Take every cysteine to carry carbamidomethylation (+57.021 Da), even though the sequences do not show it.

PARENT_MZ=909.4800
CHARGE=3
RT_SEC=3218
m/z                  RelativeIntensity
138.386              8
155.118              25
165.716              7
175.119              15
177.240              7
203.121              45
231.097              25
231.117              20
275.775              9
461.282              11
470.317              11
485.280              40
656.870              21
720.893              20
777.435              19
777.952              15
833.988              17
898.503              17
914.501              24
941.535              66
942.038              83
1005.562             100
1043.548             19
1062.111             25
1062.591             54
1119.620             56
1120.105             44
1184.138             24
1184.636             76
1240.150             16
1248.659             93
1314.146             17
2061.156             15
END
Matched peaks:
| m/z | ion |
|---|---|
| 175.119 | y1 +R |
| 485.280 | y4 +PVN |
| 914.501 | y9 |
| 1043.548 | y10 +Q(deam) |
| 656.870 | y12(2+) +RL |
| 720.893 | y13(2+) +Q |
| 777.435 | y14(2+) +L |
| 833.988 | y15(2+) +L |
| 941.535 | y17(2+) +SQ |
| 1005.562 | y18(2+) +Q |
| 1062.111 | y19(2+) +L |
| 1119.620 | y20(2+) +D |
| 1184.138 | y21(2+) +E |
| 1248.659 | y22(2+) +E |
| 231.117 | b2 +VM |
| 1240.150 | y22-NH3(2+) |
| 203.121 | a2 |
| 942.038 | y17(2+) M+1 |
Top candidate: VMEEDLQSQLLQRLQ(deam)GSSVVPVNR
Confidence: confident, 98%
Also possible: none in contention
Chemical formula: C115H196N34O40S
Calculated monoisotopic mass: 2725.4069 Da
Intensity explained: 67%
Cleavages seen: 14 of 23
From protein: 8-oxo-dGDP phosphatase NUDT18 (NUDT18, Q6ZVK8)
Position in protein: 300-323

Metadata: The sample under study is from Homo sapiens. The digesting enzyme was trypsin. Which fragmentation method? HCD.